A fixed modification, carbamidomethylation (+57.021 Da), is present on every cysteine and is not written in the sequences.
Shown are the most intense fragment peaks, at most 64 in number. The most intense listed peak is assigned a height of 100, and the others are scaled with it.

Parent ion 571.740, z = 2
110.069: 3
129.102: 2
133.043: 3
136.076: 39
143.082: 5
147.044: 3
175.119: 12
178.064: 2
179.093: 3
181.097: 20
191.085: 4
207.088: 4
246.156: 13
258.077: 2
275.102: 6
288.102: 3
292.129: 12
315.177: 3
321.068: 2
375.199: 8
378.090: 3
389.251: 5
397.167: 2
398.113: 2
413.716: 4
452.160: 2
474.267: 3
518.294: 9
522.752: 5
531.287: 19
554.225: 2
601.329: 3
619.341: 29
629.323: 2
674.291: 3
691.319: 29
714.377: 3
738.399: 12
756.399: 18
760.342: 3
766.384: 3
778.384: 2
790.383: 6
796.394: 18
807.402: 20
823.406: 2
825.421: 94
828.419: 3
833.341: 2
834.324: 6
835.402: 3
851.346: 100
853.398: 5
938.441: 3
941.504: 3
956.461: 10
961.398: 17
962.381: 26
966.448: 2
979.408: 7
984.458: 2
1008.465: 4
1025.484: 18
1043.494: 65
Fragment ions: imm(C(cam)) = 133.043, imm(Y) = 136.076, y1 = 175.119, y2 = 246.156, b2-NH3 = 275.102, b2 = 292.129, internal-CC = 321.068, y3 = 375.199, internal-CCG = 378.090, b3 = 452.160, y4 = 474.267, y5 = 531.287, y6-NH3 = 674.291, y6 = 691.319, y7-H2O = 833.341, y7-NH3 = 834.324, y7 = 851.346, y8-H2O = 961.398, y8-NH3 = 962.381, y8 = 979.408
Likeliest peptide: YQCCGVEAR
Estimated probability: 0.99
PTMs: only the fixed ones
Monoisotopic mass: 1141.4645 Da
Share of listed intensity explained: 43%
Bond coverage: 8 of 8
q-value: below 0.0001
Neutral mass: 1141.465 Da

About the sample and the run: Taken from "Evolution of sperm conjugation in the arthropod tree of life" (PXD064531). The sample: organism: Cuerna striata; material: spermatostyles (pooled from several males); extract: SDS-PAGE gel slice, in-gel tryptic digest; fraction: gel slice 2. Peptides were produced with trypsin as the protease. Analysis was carried out on Orbitrap Fusion Lumos.